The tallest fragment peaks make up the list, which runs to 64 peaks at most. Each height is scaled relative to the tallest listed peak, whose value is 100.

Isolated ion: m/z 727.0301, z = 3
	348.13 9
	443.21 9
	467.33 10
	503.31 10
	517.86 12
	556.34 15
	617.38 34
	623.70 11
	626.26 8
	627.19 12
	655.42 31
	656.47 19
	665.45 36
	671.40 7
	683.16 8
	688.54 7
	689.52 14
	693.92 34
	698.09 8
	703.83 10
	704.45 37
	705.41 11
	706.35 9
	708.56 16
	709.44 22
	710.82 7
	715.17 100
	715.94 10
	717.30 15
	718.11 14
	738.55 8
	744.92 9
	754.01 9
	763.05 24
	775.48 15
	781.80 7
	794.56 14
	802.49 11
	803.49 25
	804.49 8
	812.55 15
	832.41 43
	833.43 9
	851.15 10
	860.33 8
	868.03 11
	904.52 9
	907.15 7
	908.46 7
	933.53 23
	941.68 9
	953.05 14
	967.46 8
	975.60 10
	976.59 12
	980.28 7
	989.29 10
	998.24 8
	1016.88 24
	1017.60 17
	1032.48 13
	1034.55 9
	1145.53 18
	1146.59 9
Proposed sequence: IAEEIVFDDITTGASNDIQK
Confidence: 99%
Mods: none; Theoretical neutral mass: 2178.0692 Da; Mass error: -0.3 ppm; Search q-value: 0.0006; Observed mass: 2178.068 Da
Peaks accounted for:
	348.13 9 [n/a]
	443.21 9 [b4]
	467.33 10 [y9(2+)]
	503.31 10 [y4]
	517.86 12 [y10(2+)]
	556.34 15 [b5]
	617.38 34 [y5]
	623.70 11 [n/a]
	626.26 8 [n/a]
	627.19 12 [n/a]
	655.42 31 [b6]
	656.47 19 [n/a]
	665.45 36 [b12-H2O(2+)]
	671.40 7 [n/a]
	683.16 8 [n/a]
	688.54 7 [n/a]
	689.52 14 [y13(2+)]
	693.92 34 [b13-H2O(2+)]
	698.09 8 [n/a]
	703.83 10 [n/a]
	704.45 37 [y6]
	705.41 11 [y6+i]
	706.35 9 [n/a]
	708.56 16 [n/a]
	709.44 22 [n/a]
	710.82 7 [n/a]
	715.17 100 [n/a]
	715.94 10 [n/a]
	717.30 15 [n/a]
	718.11 14 [n/a]
	738.55 8 [b14(2+)]
	744.92 9 [n/a]
	754.01 9 [n/a]
	763.05 24 [y14(2+)]
	775.48 15 [y7]
	781.80 7 [b15(2+)]
	794.56 14 [n/a]
	802.49 11 [b7]
	803.49 25 [n/a]
	804.49 8 [n/a]
	812.55 15 [y15(2+)]
	832.41 43 [y8]
	833.43 9 [y8+i]
	851.15 10 [n/a]
	860.33 8 [n/a]
	868.03 11 [n/a]
	904.52 9 [n/a]
	907.15 7 [n/a]
	908.46 7 [n/a]
	933.53 23 [y9]
	941.68 9 [n/a]
	953.05 14 [b18(2+)]
	967.46 8 [n/a]
	975.60 10 [n/a]
	976.59 12 [n/a]
	980.28 7 [n/a]
	989.29 10 [n/a]
	998.24 8 [y18(2+)]
	1016.88 24 [n/a]
	1017.60 17 [n/a]
	1032.48 13 [b9]
	1034.55 9 [y10]
	1145.53 18 [b10]
	1146.59 9 [b10+i]

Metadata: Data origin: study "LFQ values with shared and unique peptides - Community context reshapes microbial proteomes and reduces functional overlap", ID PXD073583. Sample details: medium: YCFA medium. Proteolysis was carried out with trypsin. Fragmentation technique: CID. Expect fragment mass errors of up to 0.5 m/z.